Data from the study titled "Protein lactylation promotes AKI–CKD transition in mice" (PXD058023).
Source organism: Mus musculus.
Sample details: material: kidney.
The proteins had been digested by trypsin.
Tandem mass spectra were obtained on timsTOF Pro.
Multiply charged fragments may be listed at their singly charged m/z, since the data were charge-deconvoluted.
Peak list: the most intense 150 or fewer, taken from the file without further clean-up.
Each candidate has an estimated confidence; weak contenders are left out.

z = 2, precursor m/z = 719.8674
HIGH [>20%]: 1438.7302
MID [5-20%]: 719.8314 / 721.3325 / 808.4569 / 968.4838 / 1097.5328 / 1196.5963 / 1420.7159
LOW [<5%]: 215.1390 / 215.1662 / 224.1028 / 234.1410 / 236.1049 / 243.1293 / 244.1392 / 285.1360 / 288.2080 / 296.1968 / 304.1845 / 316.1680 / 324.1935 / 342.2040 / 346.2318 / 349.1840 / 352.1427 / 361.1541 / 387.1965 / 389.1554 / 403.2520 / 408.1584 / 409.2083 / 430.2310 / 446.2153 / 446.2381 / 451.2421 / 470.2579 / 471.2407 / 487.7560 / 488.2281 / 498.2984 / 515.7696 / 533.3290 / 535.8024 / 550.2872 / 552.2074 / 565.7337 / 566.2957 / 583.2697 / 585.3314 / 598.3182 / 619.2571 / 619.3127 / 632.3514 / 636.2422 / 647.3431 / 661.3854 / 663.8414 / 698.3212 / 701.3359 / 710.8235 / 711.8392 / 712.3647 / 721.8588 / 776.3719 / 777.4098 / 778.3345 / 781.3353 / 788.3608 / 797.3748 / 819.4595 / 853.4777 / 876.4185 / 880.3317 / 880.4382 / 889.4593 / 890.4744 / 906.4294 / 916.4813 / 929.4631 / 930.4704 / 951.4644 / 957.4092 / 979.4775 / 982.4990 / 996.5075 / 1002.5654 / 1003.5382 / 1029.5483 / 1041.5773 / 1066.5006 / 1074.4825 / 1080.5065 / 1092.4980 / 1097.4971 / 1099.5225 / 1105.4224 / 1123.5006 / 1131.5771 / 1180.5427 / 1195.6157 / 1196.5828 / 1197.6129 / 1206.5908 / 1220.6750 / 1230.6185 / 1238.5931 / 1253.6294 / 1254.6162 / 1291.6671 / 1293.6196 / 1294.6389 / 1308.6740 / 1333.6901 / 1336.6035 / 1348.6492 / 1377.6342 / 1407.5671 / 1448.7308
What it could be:
- ELVEC[Carbamidomethyl]FQK[Carboxymethyl]ISK: 0.75
Precursor neutral mass: 1437.720 Da
Fragment matches:
215.1390 a2
234.1410 y2
243.1293 b2
324.1935 b3-18
342.2040 b3
471.2407 b4
533.3290 y4
661.3854 y5
778.3345 b6
808.4569 y6
951.4644 y7-17
968.4838 y7
1074.4825 b8-18
1080.5065 y8-17
1092.4980 b8
1097.5328 y8
1196.5963 y9
1291.6671 y10-18
1438.7302 p